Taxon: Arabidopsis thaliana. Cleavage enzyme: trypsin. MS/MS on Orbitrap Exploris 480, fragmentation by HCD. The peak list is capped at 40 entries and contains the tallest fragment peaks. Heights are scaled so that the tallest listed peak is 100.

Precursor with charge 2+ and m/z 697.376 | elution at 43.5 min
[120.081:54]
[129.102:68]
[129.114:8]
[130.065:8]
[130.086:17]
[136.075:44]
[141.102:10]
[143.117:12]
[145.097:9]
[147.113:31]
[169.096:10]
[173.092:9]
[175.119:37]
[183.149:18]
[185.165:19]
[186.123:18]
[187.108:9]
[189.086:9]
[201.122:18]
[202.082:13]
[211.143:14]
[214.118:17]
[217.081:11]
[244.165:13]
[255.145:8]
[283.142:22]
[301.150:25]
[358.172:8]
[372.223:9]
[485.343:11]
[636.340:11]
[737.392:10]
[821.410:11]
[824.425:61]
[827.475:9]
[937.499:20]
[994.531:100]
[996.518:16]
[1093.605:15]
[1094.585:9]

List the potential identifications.
1. VSNVGISTSLNFR (firm)

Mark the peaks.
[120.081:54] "F immonium"
[129.102:68] "?"
[129.114:8] "R immonium"
[130.065:8] "?"
[130.086:17] "?"
[136.075:44] "?"
[141.102:10] "?"
[143.117:12] "?"
[145.097:9] "?"
[147.113:31] "?"
[169.096:10] "b2-18"
[173.092:9] "?"
[175.119:37] "y1"
[183.149:18] "?"
[185.165:19] "?"
[186.123:18] "internal NV-28"
[187.108:9] "b2"
[189.086:9] "internal ST"
[201.122:18] "internal IS"
[202.082:13] "internal SN"
[211.143:14] "?"
[214.118:17] "internal NV"
[217.081:11] "?"
[244.165:13] "?"
[255.145:8] "?"
[283.142:22] "b3-18"
[301.150:25] "b3"
[358.172:8] "internal SNVG"
[372.223:9] "?"
[485.343:11] "?"
[636.340:11] "y5"
[737.392:10] "y6"
[821.410:11] "?"
[824.425:61] "y7"
[827.475:9] "?"
[937.499:20] "?"
[994.531:100] "y9"
[996.518:16] "?"
[1093.605:15] "y10"
[1094.585:9] "?"

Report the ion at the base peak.
The peak at m/z 994.531 is the ion y9, which here means the last 9 residues (GISTSLNFR), charge 1+.

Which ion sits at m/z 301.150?
Identity of m/z 301.150: b3 - the first 3 residues (VSN), charge 1+.

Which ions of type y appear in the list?
y1, y5, y6, y7, y9 and y10.

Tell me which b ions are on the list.
b2 and b3.